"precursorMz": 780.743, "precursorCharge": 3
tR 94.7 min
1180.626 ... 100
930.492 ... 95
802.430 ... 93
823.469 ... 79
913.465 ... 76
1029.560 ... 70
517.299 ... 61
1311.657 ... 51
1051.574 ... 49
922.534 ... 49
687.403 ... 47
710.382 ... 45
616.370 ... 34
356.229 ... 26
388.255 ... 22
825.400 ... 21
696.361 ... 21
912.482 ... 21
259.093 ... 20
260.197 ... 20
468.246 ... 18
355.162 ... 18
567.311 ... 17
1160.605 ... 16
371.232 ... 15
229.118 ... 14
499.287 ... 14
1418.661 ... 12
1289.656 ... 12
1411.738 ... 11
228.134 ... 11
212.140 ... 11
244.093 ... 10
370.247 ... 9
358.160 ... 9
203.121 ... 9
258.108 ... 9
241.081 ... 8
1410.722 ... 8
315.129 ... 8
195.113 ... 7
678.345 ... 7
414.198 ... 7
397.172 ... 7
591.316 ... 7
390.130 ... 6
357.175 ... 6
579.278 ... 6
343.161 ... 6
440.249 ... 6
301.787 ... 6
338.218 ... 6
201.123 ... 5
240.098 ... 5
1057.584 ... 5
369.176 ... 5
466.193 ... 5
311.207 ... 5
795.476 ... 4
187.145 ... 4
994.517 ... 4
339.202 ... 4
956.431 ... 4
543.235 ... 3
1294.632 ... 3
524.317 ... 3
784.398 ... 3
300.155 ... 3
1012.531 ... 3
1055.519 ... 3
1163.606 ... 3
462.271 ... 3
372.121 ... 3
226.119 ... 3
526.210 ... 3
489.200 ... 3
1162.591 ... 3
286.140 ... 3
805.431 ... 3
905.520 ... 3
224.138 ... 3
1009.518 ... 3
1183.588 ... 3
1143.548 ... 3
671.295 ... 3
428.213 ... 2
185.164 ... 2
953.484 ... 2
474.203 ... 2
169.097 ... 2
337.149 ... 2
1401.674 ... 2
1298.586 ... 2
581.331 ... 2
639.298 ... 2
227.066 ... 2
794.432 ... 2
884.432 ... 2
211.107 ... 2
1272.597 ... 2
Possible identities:
- KVQPAGEIVEEMVQDAVEQLK | 99%
PTMs: none; Explained intensity: 85%; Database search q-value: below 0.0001; From protein: 2-nitropropane dioxygenase (SMACR_03971, A0A8S8ZZX3); Residues: 329-349; Precursor neutral mass: 2339.207 Da; Residues whose order the peaks leave open: K1-Q3, P4-A5, L20-K21
Marked peaks:
m/z 169.097: int. PA
m/z 201.123: int. VE-CO
m/z 211.107: int. VE-H2O
m/z 226.119: int. QP
m/z 228.134: int. VQ
m/z 229.118: int. VE
m/z 240.098: int. EQ-H2O
m/z 241.081: int. EE-H2O
m/z 244.093: int. QD
m/z 258.108: int. EQ
m/z 259.093: int. EE
m/z 260.197: y2
m/z 286.140: int. DAV
m/z 300.155: int. GEI
m/z 315.129: int. QDA
m/z 338.218: b3-H2O
m/z 339.202: b3-NH3
m/z 343.161: int. VQD
m/z 355.162: int. PAGE
m/z 356.229: b3
m/z 357.175: int. VEQ
m/z 358.160: int. VEE
m/z 370.247: y3-H2O
m/z 371.232: y3-NH3
m/z 372.121: int. EEM-H2O
m/z 388.255: y3
m/z 390.130: int. EEM
m/z 414.198: int. VQDA
m/z 428.213: int. AVEQ
m/z 468.246: int. PAGEI
m/z 474.203: int. MVQD
m/z 489.200: int. VEEM
m/z 499.287: y4-H2O
m/z 517.299: y4
m/z 524.317: b5
m/z 567.311: int. PAGEIV
m/z 581.331: b6
m/z 616.370: y5
m/z 687.403: y6
m/z 710.382: b7
m/z 795.476: a8
m/z 802.430: y7
m/z 823.469: b8
m/z 905.520: b9-NH3
m/z 913.465: y8-NH3
m/z 922.534: b9
m/z 930.492: y8
m/z 1012.531: y9-NH3
m/z 1029.560: y9
m/z 1051.574: b10
m/z 1160.605: y10
m/z 1162.591: b11-H2O
m/z 1163.606: b11-NH3
m/z 1180.626: b11
m/z 1272.597: y11-NH3
m/z 1289.656: y11
m/z 1294.632: b12-NH3
m/z 1311.657: b12
m/z 1401.674: y12-NH3
m/z 1410.722: b13
m/z 1418.661: y12

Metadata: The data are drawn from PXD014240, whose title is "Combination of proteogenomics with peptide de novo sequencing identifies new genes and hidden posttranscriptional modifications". Organism(s): Sordaria macrospora. Sample details: strain: R19027 (wild type); genotype: wild type; genome: PRJNA391581; material: mycelium; time: 7 days; medium: BMM liquid medium; method: trypsin digestion, pH 8. Digestion protease: trypsin.